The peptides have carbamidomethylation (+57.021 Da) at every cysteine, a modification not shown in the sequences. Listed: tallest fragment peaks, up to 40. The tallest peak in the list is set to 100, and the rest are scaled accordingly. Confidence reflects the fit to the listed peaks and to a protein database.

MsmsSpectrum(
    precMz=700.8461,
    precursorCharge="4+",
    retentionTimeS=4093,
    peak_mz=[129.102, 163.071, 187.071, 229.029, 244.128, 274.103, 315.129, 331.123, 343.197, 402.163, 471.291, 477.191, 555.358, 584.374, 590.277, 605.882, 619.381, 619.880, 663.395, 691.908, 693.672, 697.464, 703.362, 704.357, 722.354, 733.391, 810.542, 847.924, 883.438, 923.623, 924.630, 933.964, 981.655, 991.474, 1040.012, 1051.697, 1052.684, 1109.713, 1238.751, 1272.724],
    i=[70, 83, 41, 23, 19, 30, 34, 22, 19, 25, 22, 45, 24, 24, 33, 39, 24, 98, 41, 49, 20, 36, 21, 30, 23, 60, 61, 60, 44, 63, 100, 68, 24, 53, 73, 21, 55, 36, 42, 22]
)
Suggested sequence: KHTGPNSPDTANDGFVRLRGLPFGCS [0.60]
Peak labels: [(402.16, "internal DTAN"), (693.67, "y19^3"), (704.36, "b7-H2O"), (722.35, "b7"), (733.39, "y13^2"), (847.92, "y15^2"), (883.44, "y16^2"), (933.96, "y17^2"), (991.47, "y18^2"), (1040.01, "y19^2")]
Likely also present: KDVKLLLLGAGESG, charge 2, m/z 700.41; its peaks: y2 163.07, b2 244.13, b3 343.20, b4 471.29, y6 477.19, b5 584.37, y7 590.28, y8 703.36, b7 810.54, b8 923.62

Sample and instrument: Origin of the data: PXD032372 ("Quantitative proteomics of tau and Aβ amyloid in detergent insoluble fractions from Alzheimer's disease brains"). The biological material was derived from Homo sapiens. Experimental condition: material: frontal cortex; clinical group: Alzheimer's disease. The peptides come from proteins digested with Lys-N. Instrument: Orbitrap Eclipse; fragmentation: HCD.